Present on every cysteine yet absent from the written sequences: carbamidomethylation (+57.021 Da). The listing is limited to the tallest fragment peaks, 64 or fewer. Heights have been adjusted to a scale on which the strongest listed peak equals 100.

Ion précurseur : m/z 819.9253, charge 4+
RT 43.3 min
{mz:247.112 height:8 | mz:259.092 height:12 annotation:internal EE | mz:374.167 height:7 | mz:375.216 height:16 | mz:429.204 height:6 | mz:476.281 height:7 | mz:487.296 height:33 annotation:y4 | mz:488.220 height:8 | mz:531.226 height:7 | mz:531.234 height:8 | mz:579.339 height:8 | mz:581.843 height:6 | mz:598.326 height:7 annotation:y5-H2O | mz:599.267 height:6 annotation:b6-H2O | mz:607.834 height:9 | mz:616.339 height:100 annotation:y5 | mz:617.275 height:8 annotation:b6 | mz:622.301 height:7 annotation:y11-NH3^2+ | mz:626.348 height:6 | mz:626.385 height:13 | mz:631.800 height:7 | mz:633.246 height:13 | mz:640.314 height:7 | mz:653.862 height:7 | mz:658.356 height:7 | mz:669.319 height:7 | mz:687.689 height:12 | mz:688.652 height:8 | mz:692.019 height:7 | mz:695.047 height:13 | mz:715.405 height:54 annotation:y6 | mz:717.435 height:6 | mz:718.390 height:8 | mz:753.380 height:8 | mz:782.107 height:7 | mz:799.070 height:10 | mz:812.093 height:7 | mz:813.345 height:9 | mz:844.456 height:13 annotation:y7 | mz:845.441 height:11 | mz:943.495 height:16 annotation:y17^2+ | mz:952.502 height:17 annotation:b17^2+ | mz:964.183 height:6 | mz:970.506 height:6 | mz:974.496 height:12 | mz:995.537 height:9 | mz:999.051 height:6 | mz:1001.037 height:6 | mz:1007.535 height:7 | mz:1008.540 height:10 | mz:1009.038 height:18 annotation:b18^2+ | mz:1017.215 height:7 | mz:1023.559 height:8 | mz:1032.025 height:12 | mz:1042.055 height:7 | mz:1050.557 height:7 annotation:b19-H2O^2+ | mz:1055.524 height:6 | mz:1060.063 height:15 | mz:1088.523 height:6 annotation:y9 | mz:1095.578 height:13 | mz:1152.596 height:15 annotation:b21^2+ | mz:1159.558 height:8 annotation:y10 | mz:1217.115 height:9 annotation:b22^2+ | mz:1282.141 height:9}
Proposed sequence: ETASLDKYLQEIGKVDLITADEEVELAQR
Estimated probability: 0.90
Close rivals: nothing close
Precursor error: -1.6 ppm | Explained intensity: 46% | Backbone bonds with an ion: 11 of 28 | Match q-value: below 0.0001 | Observed mass: 3275.672 Da | Stretches of unproven order: E1-D6, K7-I12, G13-L17, L26-R29

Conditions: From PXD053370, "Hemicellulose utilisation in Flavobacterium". Organism of origin: Flavobacterium sp. F52. The sample: strain: DSM2064 (UW101); material: whole cells; medium: minimal A medium with glucose. Enzyme: trypsin. Acquisition was done on Orbitrap Fusion.